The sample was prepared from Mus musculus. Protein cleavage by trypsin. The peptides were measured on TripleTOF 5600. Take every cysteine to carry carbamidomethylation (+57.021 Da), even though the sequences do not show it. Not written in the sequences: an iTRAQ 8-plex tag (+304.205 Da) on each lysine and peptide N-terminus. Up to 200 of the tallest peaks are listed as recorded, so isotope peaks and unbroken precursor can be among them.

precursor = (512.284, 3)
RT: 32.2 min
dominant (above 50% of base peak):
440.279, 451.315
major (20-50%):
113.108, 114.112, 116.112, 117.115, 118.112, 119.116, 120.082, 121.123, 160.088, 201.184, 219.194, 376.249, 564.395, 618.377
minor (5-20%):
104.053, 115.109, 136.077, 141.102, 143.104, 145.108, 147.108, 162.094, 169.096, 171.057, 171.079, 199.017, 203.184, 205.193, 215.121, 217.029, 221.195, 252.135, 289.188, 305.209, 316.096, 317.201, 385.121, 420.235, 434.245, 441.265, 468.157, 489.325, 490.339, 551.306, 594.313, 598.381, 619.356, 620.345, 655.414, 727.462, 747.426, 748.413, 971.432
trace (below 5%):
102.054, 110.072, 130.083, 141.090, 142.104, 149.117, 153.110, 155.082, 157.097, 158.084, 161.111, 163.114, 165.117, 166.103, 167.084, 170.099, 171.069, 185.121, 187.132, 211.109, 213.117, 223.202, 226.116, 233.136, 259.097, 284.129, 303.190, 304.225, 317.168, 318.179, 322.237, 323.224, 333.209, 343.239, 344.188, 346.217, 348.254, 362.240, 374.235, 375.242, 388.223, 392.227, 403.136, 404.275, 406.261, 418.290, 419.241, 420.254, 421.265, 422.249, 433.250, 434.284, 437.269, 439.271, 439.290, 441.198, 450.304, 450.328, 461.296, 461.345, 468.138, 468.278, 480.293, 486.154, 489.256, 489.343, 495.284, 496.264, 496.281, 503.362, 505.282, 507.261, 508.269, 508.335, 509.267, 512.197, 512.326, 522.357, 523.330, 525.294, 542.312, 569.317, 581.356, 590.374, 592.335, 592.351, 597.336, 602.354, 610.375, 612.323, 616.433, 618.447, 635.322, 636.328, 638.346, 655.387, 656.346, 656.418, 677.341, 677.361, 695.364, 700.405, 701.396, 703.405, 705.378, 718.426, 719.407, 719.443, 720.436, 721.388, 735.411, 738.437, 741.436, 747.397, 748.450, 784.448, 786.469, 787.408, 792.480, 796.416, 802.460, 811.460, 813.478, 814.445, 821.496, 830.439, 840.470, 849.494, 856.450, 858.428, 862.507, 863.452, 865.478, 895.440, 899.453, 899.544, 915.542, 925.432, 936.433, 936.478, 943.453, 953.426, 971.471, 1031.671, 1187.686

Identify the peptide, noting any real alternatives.
EEMNYIK
Confidence: strong

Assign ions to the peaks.
102.05: immonium E, 104.05: immonium M, 113.11: reporter, 114.11: reporter, 115.11: reporter, 116.11: reporter, 117.12: reporter, 118.11: reporter, 119.12: reporter, 121.12: reporter, 136.08: immonium Y, 305.21: cleaved tag, 406.26: a1, 434.25: b1, 434.28: y1-17, 451.32: y1, 551.31: y6^2, 564.40: y2, 727.46: y3, 953.43: b5-18, 971.43: b5

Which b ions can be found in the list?
b1 and b5.

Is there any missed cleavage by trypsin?
No missed cleavages.

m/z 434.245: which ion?
At m/z 434.245 the ion is b1, which denotes the first residue (E), charge 1+.